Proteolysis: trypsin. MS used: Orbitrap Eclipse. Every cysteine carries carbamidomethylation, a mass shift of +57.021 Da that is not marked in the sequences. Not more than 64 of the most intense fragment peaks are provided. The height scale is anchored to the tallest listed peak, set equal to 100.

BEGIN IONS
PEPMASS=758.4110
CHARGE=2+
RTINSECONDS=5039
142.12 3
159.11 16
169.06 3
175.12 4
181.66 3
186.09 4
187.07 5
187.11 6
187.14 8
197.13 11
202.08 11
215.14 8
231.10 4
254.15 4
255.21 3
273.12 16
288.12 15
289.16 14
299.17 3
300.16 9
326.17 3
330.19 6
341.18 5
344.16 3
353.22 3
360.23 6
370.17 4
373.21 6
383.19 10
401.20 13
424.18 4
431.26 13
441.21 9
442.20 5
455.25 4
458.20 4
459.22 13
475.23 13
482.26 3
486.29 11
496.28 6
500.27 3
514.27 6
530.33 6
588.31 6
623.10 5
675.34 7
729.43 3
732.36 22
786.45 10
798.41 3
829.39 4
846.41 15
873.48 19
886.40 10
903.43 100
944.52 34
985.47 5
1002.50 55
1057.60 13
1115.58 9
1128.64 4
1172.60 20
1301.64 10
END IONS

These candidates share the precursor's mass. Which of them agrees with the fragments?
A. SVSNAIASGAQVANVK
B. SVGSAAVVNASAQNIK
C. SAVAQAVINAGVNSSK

A (SVSNAIASGAQVANVK). Matched b and y ions stand at 11 for A, 2 for B and 0 for C.

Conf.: confident, 99%
Marked peaks: y(10) = 944.52, y(9) = 873.48, internal SNA = 273.12, a(2) = 159.11, y(11) = 1057.60, b(5) = 459.22, y(4) = 431.26, y(8) = 786.45, b(5)-H2O = 441.21, y(5) = 530.33, y(3) = 360.23, b(2) = 187.11, b(5)-NH3 = 442.20, y(12) = 1128.64, b(4)-H2O = 370.17, internal SGAQ = 344.16, y(7) = 729.43, internal NAI = 299.17
Probably co-isolated: LTEGLVGNGSIGEGGR [z=2] - y(1) = 175.12, b(2) = 215.14, y(3) = 289.16, b(4) = 401.20, y(5) = 475.23, y(6) = 588.31, y(7) = 675.34, y(8) = 732.36, y(9) = 846.41, y(10) = 903.43, y(11) = 1002.50, y(12) = 1115.58, y(13) = 1172.60, y(14) = 1301.64